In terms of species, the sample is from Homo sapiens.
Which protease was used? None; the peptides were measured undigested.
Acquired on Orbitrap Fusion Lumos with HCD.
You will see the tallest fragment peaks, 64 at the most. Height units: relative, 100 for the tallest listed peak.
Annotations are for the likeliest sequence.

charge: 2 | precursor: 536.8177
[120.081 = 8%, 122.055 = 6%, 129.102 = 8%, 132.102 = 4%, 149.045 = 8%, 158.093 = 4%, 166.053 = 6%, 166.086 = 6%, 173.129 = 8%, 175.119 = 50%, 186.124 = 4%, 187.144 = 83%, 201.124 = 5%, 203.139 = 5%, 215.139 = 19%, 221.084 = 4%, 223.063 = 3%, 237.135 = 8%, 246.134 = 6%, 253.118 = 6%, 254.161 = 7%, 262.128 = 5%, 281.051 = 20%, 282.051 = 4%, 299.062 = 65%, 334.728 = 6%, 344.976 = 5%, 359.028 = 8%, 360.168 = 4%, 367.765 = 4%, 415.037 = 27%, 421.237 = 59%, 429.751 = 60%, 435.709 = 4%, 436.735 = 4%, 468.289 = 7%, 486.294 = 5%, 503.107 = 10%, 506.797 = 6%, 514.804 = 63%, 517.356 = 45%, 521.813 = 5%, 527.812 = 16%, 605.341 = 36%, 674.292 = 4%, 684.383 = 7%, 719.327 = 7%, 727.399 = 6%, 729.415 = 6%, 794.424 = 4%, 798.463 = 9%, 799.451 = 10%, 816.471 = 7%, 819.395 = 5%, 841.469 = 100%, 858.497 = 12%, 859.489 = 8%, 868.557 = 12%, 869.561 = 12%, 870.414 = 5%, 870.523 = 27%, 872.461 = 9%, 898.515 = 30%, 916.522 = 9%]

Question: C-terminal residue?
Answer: Arginine, symbol R.

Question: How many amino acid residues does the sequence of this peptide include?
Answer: Number of residues: 9.

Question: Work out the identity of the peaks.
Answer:
mz,ion
175.119,y1
605.341,y5
858.497,y7
429.751,y7++
486.294,y8++
215.139,b2
468.289,b4
799.451,b7
898.515,b8
158.093,y1-NH3
246.134,y4-NH3++
841.469,y7-NH3
421.237,y7-NH3++
187.144,a2
870.523,a8
527.812,precursor-H2O++
254.161,internal-PR
684.383,internal-PRPFSV
120.081,imm. F

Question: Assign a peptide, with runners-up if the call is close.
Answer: TIPRPFSVR, 0.99

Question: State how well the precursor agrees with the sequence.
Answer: Error +1.8 ppm vs. calculated m/z 536.8167.